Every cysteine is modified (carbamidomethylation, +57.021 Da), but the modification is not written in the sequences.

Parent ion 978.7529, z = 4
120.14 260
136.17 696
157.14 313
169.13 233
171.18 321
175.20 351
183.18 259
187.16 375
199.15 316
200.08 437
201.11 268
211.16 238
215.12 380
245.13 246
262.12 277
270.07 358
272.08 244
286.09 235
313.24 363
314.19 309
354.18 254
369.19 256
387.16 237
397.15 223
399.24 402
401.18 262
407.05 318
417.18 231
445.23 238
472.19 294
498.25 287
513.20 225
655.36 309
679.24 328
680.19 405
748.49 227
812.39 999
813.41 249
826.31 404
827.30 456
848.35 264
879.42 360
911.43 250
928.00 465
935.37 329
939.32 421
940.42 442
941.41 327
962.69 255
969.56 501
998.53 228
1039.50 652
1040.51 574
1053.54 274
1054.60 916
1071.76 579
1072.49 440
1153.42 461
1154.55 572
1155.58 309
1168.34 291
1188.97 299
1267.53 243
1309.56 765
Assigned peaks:
m/z 812.39: y7
m/z 1309.56: y12
m/z 136.17: immonium Y
m/z 1071.76: b19^2
m/z 928.00: b16^2
m/z 1153.42: b20^2
m/z 175.20: y1
m/z 655.36: y12^2
m/z 1188.97: b21^2
m/z 1168.34: b10
m/z 1053.54: b9-H2O
m/z 120.14: immonium F
m/z 369.19: y3-H2O
m/z 911.43: y8
m/z 813.41: y7 isotope
m/z 245.13: b2
m/z 387.16: y3
m/z 417.18: b4
Ranked matches:
1. (+26.02)-FAGDLFHTRPLEEEADSSNYALIPTAEVPLTNLVR (35%)

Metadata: Species sampled: Salmonella phage SPN3US. Sample details: material: cells; medium: M9CA medium with glucose. The digesting enzyme was trypsin. Acquisition instrument: Orbitrap Fusion Lumos. Fragments were measured at unit resolution, so match them within 0.5 m/z.